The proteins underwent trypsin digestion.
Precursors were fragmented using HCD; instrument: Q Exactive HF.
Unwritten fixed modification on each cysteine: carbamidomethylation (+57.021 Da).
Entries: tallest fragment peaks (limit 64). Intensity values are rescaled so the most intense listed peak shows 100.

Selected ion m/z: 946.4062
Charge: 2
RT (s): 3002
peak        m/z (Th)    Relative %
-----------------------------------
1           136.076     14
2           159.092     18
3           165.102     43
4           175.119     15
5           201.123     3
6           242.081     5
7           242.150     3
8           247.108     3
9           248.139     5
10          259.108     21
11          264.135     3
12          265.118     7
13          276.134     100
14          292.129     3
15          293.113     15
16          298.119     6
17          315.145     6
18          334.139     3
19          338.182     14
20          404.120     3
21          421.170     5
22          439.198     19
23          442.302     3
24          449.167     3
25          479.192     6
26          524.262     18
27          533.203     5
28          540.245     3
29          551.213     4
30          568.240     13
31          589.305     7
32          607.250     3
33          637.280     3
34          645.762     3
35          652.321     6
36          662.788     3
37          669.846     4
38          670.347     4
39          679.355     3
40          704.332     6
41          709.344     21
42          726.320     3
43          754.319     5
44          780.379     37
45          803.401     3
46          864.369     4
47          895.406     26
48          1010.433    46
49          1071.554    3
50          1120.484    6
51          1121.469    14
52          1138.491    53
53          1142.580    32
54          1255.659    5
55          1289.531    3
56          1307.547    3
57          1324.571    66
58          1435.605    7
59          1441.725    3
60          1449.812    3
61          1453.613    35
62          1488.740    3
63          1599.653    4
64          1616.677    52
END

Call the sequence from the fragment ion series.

The precursor, m/z 946.4062 with charge state 2+, has neutral mass 1890.798 Da.

In the y series, reading runs from the C-terminus and begins at water plus a proton (19.018):
y1 175.119: +156.101 = R
y2 338.182: +163.063 = Y
y3 524.262: +186.080 = W
y4 652.321: +128.059 = Q
y5 709.344: +57.023 = G
y6 780.379: +71.035 = A
y7 895.406: +115.027 = D
y8 1010.433: +115.027 = D
y9 1138.491: +128.058 = Q
y10 1324.571: +186.080 = W
y11 1453.613: +129.042 = E
y12 1616.677: +163.064 = Y
Delta (MH+ - last y): 275.13 = a gap that could be F + Q, or K + M(+15.99)

The b series is read from the N-terminus and starts from a proton (1.007):
b2 276.134: +275.127 = a gap that could be F + Q, or K + M(+15.99)
b3 439.198: +163.064 = Y
b4 568.240: +129.042 = E
b5 754.319: +186.079 = W

Partial sequence: [gap 275.127]YEWQDDAGQWYR.

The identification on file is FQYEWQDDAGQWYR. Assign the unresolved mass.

Gap 275.127 -> FQ (275.127)
Peptide mass: 1890.796 Da (calculated).

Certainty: 99%
Explained peaks:
ion	m/z
imm(Y)	136.076
imm(W)	159.092
y1	175.119
a2	248.139
b2-NH3	259.108
int. QY-CO	264.135
int. YE-CO	265.118
b2	276.134
int. QY	292.129
int. YE	293.113
int. WQ	315.145
y2	338.182
int. QYE	421.170
b3	439.198
int. YEW	479.192
y3	524.262
a4	540.245
b4-NH3	551.213
b4	568.240
int. QYEW	607.250
y4	652.321
y10(2+)	662.788
y5	709.344
a5	726.320
b5	754.319
y6	780.379
b6-H2O	864.369
y7	895.406
y8	1010.433
y9-H2O	1120.484
y9-NH3	1121.469
y9	1138.491
y10-NH3	1307.547
y10	1324.571
y11-H2O	1435.605
y11	1453.613
y12-NH3	1599.653
y12	1616.677